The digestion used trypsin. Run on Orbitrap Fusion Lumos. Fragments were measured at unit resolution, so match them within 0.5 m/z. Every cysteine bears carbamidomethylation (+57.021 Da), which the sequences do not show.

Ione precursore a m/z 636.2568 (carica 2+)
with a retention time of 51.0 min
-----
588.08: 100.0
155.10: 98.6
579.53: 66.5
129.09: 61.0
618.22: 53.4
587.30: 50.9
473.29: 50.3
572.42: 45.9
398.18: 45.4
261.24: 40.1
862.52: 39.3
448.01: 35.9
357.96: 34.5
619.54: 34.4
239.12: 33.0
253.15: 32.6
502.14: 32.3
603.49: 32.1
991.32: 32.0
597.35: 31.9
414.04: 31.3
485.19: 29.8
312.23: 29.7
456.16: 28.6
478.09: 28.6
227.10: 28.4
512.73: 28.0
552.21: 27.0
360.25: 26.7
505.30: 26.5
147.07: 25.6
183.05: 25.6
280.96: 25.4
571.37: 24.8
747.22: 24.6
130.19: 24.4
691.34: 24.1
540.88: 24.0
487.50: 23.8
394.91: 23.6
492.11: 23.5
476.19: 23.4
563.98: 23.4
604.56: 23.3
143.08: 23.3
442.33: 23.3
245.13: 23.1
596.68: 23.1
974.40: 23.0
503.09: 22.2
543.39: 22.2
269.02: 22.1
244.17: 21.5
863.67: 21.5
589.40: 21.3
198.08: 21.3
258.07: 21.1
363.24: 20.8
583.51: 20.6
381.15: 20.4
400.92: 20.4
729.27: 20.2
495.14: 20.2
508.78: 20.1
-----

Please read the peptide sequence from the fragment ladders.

With m/z 636.2568 and charge 2+, the precursor has a neutral mass of 1270.499 Da.

In the y series, reading runs from the C-terminus and begins at water plus a proton (19.018):
y1 147.07: +128.05 = K/Q
y2 261.24: +114.17 = N
y3 398.18: +136.94 = H
y5 618.22: +220.04 = a gap (could be G + Y, in either order)
y6 747.22: +129.00 = E
y7 862.52: +115.30 = D
y8 991.32: +128.80 = E
Step from the last y ion to MH+: 280.19 = residues not identified by this step

Sequence with mass gaps: [gap 280.19]EDE[gap 220.04]HN(K/Q).

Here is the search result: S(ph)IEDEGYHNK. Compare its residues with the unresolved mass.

The gap of 280.19 is S(ph)I, calculated 280.082.
The gap of 220.04 is GY, calculated 220.085.
The peptide's calculated mass is 1270.487 Da.

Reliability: 0.99
Matched peaks: 147.07: y1 +K, 261.24: y2 +N, 398.18: y3 +H, 618.22: y5 +GY, 747.22: y6 +E, 862.52: y7 +D, 991.32: y8 +E, 280.96: b2 +S(ph)I, 129.09: y1-H2O, 244.17: y2-NH3, 381.15: y3-NH3, 729.27: y6-H2O, 974.40: y8-NH3, 183.05: b2-H3PO4, 312.23: b3-H3PO4, 253.15: a2, 587.30: prec-H3PO4 2+, 863.67: y7 13C